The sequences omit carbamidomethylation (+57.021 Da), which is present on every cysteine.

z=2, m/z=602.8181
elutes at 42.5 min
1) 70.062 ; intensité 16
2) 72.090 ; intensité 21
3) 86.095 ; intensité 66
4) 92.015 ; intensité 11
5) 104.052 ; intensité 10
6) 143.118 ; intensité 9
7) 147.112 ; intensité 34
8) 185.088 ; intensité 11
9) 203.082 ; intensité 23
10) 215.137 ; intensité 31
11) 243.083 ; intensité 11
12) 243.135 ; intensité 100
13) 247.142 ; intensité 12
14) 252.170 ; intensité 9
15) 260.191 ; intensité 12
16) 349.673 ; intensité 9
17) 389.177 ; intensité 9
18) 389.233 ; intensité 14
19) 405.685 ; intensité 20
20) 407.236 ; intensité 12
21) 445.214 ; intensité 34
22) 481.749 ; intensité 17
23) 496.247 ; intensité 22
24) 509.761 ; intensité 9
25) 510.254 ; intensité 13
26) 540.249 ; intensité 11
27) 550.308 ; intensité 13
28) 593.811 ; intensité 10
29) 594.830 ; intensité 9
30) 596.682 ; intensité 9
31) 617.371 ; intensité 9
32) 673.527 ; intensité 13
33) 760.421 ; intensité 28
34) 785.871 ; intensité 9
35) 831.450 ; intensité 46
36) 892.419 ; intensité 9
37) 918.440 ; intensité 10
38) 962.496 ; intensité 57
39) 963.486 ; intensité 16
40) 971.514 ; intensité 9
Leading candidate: LEMAGSQVEIK, very high
Precursor mass error: +3.9 ppm; Share of listed intensity explained: 56%; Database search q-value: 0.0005; Source protein: Nuclear polyadenylated RNA-binding protein 4 (L484_020568, W9SBD2); Location: 226-236; Observed mass: 1203.622 Da; Residues the ladder does not order: L1-E2, G5-V8, E9-I10
Peak assignments: 147.112 y1 | 389.233 y3 | 760.421 y7 | 831.450 y8 | 962.496 y9 | 481.749 y9^2 | 243.135 b2 | 445.214 b4 | 215.137 a2 | 593.811 precursor-18^2 | 86.095 Imm-L/I | 104.052 Imm-M

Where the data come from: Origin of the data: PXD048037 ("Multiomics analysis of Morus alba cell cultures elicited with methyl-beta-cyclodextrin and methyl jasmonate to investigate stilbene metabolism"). Species: Morus alba. Protein cleavage by trypsin. Instrument = 6550 iFunnel Q-TOF LC/MS; fragmentation = CID.